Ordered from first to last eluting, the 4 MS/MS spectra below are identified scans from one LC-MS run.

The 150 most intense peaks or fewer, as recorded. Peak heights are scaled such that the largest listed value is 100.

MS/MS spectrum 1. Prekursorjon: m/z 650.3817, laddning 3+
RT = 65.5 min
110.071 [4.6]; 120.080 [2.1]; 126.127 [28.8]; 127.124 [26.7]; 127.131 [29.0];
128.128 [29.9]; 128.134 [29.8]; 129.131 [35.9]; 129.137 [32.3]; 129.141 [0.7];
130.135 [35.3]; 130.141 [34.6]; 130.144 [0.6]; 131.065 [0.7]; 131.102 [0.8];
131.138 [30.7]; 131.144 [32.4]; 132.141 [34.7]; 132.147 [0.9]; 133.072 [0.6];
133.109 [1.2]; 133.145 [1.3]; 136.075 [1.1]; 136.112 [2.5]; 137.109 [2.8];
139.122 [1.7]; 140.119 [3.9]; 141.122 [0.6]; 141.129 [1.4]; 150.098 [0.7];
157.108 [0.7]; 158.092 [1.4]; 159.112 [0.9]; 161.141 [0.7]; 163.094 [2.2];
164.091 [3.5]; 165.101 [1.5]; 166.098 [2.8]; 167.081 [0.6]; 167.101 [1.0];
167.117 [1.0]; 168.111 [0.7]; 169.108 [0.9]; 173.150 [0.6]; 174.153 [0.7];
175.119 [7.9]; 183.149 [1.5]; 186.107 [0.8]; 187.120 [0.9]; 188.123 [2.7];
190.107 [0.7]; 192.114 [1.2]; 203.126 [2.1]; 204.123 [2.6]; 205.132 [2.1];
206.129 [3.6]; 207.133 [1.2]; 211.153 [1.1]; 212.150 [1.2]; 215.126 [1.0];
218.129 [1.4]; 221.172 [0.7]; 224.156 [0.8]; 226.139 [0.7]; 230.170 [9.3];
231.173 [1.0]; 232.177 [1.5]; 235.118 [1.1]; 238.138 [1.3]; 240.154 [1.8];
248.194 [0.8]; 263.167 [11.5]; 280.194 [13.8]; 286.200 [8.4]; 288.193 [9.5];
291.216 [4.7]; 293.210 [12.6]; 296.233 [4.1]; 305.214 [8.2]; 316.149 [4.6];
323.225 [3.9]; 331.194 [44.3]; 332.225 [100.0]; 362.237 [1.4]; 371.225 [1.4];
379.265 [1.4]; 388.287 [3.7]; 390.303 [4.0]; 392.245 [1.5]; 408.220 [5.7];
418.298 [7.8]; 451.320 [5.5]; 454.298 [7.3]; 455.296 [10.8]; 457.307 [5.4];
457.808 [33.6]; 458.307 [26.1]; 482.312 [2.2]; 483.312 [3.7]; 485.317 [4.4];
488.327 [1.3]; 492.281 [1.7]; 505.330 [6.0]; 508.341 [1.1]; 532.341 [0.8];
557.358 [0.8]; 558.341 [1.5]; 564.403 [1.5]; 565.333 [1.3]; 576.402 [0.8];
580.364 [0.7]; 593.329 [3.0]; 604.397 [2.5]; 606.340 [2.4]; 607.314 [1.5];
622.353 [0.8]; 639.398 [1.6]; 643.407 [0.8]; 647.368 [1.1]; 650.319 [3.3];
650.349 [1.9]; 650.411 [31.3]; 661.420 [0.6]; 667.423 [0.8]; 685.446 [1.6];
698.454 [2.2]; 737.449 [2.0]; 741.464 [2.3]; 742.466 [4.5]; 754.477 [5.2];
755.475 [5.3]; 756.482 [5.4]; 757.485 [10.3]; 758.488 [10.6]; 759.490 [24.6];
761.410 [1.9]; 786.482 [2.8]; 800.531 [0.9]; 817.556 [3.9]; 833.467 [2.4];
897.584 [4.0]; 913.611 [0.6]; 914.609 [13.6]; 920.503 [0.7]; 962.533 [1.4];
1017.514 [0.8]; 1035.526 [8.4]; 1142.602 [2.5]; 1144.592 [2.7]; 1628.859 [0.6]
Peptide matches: {"(+304.21)-LSVGGDSDPPLK(+304.21)R": "near certain"}
Annotation:
126.127	reporter
127.124	reporter
127.131	reporter
128.128	reporter
128.134	reporter
129.131	reporter
129.137	reporter
129.141	reporter
130.135	reporter
130.141	reporter
130.144	reporter
131.138	reporter
131.144	reporter
132.141	reporter
132.147	reporter
133.145	reporter
157.108	y1-H2O
158.092	y1-NH3
175.119	y1
305.214	intact tag
390.303	a1
418.298	b1
457.808	y5²⁺
458.307	y5²⁺ 13C
505.330	b2
576.402	a3
604.397	b3
643.407	b4-H2O
661.420	b4
800.531	y4-NH3
817.556	y4
833.467	b6
897.584	y5-NH3
914.609	y5
920.503	b7
1017.514	b8-H2O
1035.526	b8

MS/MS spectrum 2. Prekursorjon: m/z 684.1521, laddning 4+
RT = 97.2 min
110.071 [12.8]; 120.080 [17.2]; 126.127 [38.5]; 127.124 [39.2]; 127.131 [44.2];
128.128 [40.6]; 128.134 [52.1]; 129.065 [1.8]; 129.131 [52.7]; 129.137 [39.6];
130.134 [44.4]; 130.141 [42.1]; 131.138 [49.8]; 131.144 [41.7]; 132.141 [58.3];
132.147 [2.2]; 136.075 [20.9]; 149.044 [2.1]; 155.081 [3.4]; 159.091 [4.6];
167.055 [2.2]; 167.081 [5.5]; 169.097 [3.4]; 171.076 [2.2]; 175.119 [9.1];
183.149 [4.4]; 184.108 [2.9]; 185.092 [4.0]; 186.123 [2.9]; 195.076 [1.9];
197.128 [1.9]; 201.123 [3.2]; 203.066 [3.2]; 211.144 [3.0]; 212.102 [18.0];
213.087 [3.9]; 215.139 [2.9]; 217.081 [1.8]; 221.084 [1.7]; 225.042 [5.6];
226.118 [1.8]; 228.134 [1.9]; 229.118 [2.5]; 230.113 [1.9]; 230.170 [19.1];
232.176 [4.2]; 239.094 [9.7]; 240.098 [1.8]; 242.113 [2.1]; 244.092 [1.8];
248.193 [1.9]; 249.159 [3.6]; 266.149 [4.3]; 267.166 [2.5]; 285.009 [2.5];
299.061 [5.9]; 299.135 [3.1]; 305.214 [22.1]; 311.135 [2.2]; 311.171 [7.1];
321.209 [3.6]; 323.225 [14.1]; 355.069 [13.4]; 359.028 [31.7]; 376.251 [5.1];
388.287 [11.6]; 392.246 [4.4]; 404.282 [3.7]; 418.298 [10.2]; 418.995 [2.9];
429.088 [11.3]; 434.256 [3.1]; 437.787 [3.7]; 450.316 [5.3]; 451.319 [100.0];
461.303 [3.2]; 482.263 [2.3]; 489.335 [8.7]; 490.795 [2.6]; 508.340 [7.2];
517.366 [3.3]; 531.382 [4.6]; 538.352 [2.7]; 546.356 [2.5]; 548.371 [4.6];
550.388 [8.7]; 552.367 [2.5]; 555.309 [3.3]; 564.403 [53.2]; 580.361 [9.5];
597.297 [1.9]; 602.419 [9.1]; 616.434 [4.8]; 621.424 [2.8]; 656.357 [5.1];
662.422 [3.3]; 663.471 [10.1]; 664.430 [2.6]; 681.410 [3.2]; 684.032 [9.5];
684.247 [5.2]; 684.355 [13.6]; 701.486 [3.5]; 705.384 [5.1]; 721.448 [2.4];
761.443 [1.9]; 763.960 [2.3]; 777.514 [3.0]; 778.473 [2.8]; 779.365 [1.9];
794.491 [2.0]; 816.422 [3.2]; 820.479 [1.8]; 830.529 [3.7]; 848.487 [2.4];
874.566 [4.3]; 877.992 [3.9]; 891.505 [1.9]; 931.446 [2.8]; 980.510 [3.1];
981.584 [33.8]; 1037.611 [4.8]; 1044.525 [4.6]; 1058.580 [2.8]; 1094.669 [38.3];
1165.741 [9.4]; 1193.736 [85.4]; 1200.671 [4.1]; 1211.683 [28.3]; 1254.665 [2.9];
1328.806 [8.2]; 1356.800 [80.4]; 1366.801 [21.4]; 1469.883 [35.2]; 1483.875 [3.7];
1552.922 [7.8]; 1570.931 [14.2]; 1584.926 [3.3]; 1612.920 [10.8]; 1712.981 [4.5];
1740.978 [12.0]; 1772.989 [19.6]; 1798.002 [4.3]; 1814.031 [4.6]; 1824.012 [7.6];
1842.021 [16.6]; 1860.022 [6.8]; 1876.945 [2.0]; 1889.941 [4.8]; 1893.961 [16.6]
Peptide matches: {"(+304.21)-K(+304.21)EDLVYLTSDSPNVLK(+304.21)": "near certain"}
Annotation:
126.127	reporter
127.124	reporter
127.131	reporter
128.128	reporter
128.134	reporter
129.131	reporter
129.137	reporter
130.134	reporter
130.141	reporter
131.138	reporter
131.144	reporter
132.141	reporter
132.147	reporter
136.075	imm. Y
167.081	int(SP-H2O)
184.108	int(PN-CO)
185.092	int(SP)
197.128	int(LT-H2O)
201.123	int(DL-CO)
203.066	int(SD)
212.102	int(PN)
215.139	int(LT)
229.118	int(DL)
299.135	int(SPN)
305.214	intact tag
311.171	int(PNV)
437.787	y5²⁺
451.319	y1
564.403	y2
663.471	y3
777.514	y4
874.566	y5
877.992	b10-H2O²⁺
981.584	b3
1094.669	b4
1165.741	a5
1193.736	b5
1328.806	a6
1356.800	b6
1469.883	b7
1552.922	b8-H2O
1570.931	b8
1772.989	b10
1842.021	b11-H2O
1860.022	b11

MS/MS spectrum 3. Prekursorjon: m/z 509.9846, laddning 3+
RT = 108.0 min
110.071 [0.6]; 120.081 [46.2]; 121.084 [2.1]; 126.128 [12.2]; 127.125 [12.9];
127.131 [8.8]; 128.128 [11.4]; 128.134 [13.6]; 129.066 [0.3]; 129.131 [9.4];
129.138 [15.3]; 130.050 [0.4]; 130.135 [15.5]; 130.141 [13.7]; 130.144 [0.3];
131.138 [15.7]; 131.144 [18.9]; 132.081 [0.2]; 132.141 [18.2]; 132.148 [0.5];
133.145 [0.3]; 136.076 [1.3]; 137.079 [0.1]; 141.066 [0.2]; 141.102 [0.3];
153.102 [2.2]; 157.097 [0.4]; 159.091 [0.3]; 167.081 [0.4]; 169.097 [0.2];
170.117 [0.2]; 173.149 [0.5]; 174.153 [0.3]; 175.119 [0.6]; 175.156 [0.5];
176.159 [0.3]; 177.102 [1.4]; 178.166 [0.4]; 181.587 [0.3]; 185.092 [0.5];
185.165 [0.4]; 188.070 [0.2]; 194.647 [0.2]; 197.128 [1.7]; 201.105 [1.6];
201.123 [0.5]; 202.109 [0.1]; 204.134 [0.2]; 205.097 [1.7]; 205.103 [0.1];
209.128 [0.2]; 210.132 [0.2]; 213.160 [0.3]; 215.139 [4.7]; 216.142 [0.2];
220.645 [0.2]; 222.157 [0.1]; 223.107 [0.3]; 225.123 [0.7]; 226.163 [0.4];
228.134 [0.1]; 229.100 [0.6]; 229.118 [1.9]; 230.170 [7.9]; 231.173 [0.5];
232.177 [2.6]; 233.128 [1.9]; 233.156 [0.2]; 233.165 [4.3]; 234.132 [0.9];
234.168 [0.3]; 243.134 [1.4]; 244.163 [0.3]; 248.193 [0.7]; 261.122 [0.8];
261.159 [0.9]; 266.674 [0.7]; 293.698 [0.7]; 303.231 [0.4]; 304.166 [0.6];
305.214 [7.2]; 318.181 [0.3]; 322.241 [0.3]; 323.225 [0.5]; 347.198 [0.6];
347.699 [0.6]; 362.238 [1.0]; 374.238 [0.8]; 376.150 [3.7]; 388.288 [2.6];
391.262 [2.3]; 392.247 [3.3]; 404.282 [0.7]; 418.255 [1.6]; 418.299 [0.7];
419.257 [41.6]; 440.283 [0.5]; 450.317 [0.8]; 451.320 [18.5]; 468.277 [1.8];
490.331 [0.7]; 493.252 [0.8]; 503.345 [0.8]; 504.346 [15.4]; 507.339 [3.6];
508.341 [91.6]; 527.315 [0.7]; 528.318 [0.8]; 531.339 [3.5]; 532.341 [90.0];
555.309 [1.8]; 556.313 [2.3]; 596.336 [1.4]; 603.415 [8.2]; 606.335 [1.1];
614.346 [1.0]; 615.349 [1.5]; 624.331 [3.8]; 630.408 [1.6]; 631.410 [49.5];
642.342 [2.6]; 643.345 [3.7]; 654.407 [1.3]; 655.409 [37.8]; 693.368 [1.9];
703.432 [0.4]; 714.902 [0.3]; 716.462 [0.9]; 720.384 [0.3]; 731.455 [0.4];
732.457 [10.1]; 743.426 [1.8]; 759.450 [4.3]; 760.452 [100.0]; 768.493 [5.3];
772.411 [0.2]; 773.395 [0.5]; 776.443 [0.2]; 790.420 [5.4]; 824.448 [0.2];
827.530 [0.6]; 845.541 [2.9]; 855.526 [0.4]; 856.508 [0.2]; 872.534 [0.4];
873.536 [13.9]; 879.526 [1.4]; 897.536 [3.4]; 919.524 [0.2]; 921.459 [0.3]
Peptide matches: {"(+304.21)-NLVELFGK(+304.21)": "near certain"}
Annotation:
120.081	imm. F
121.084	imm. F 13C
126.128	reporter
127.125	reporter
127.131	reporter
128.128	reporter
128.134	reporter
129.131	reporter
129.138	reporter
130.135	reporter
130.141	reporter
130.144	reporter
131.138	reporter
131.144	reporter
132.141	reporter
132.148	reporter
133.145	reporter
177.102	int(FG-CO)
185.165	int(LV-CO)
201.123	int(VE-CO)
205.097	int(FG)
213.160	int(LV)
215.139	int(EL-CO)
216.142	int(EL-CO) 13C
225.123	int(EL-H2O)
226.163	y1²⁺
229.118	int(VE)
233.165	int(LF-CO)
234.168	int(LF-CO) 13C
243.134	int(EL)
261.159	int(LF)
305.214	intact tag
318.181	int(LFG)
391.262	a1
419.257	b1
451.320	y1
490.331	y2-H2O
504.346	a2
508.341	y2
532.341	b2
603.415	a3
631.410	b3
655.409	y3
732.457	a4
743.426	b4-NH3
760.452	b4
768.493	y4
845.541	a5
855.526	b5-H2O
856.508	b5-NH3
873.536	b5
879.526	y5-H2O
897.536	y5

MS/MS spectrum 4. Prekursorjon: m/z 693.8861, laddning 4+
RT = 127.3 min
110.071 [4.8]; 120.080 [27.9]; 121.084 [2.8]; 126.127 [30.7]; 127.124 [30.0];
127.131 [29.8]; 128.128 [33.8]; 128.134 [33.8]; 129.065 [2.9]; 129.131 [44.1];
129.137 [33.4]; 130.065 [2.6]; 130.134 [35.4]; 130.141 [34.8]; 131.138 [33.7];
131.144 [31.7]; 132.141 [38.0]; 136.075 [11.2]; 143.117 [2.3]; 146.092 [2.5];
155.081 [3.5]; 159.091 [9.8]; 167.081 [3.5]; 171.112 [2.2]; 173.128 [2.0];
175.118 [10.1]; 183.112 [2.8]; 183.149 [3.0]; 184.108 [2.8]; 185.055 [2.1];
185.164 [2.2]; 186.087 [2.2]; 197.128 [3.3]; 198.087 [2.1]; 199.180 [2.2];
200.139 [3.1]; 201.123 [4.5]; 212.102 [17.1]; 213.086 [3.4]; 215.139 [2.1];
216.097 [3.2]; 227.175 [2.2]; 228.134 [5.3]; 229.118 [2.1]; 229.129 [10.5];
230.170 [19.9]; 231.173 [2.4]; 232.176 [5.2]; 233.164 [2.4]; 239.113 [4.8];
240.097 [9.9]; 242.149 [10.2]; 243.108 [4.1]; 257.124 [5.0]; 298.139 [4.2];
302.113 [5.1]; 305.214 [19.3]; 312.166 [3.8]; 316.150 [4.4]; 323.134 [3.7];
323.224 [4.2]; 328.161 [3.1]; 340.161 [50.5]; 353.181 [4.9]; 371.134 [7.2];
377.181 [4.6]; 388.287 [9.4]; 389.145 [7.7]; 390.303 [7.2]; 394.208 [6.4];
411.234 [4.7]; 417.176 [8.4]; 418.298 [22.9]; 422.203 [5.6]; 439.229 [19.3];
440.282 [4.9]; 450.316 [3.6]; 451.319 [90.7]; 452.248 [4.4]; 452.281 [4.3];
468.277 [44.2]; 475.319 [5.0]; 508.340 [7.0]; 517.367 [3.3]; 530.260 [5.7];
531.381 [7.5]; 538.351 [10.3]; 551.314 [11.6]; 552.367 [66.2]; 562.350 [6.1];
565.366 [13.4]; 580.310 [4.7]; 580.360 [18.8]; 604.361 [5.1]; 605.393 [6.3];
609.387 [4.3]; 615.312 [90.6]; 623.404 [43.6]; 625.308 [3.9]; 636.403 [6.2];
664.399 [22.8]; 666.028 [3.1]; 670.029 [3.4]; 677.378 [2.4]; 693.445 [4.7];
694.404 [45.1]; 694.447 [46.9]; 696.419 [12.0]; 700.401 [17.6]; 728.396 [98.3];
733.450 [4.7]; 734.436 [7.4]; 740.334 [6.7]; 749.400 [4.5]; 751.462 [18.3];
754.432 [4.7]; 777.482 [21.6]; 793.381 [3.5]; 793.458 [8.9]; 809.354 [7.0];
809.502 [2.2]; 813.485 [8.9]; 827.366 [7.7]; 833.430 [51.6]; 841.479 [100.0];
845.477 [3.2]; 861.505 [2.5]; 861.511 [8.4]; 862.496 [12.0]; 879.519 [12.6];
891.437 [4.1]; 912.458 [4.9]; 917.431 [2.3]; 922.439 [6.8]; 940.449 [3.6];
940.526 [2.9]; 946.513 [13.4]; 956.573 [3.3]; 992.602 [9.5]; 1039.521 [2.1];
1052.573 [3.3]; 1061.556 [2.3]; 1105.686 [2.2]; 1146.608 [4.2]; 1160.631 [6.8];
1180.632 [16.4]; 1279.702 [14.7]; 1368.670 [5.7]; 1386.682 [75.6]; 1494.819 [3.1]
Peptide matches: {"(+304.21)-YM(+15.99)LLPNQVWDSIIQQATK(+304.21)": "near certain"}
Annotation:
126.127	reporter
127.124	reporter
127.131	reporter
128.128	reporter
128.134	reporter
129.131	reporter
129.137	reporter
130.134	reporter
130.141	reporter
131.138	reporter
131.144	reporter
132.141	reporter
136.075	imm. Y
159.091	imm. W
173.128	int(SI-CO)
183.112	int(SI-H2O)
184.108	int(PN-CO)
199.180	int(LL-CO)
200.139	int(QV-CO)
201.123	int(SI)
212.102	int(PN)
227.175	int(LL)
228.134	int(QV)
229.129	int(QQ-CO)
242.149	int(IQ)
243.108	int(NQ)
257.124	int(QQ)
298.139	int(DSI-H2O)
302.113	int(WD)
305.214	intact tag
316.150	int(DSI)
328.161	int(QQA)
340.161	int(PNQ)
371.134	int(WDS-H2O)
389.145	int(WDS)
439.229	int(PNQV)
440.282	a1
451.319	y1
468.277	b1
551.314	b2-CH4SO
552.367	y2
605.393	y3-H2O
615.312	b2
623.404	y3
625.308	int(PNQVW)
664.399	b3-CH4SO
700.401	a3
728.396	b3
733.450	y4-H2O
734.436	y4-NH3
740.334	int(PNQVWD)
751.462	y4
777.482	b4-CH4SO
813.485	a4
841.479	b4
861.511	y5-H2O
862.496	y5-NH3
879.519	y5
992.602	y6
1052.573	b6
1105.686	y7
1180.632	b7
1279.702	b8

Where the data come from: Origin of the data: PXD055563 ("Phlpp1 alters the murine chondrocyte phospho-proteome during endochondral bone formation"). The sample is from Mus musculus. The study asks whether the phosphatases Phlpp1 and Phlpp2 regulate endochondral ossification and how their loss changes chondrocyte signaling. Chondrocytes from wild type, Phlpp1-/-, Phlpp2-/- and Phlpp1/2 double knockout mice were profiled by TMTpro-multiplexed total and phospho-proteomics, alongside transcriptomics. Experimental condition: material: chondrocytes; extract: total protein (unenriched); fraction: 09. Proteolysis was carried out with trypsin. Acquisition instrument: Orbitrap Fusion Lumos.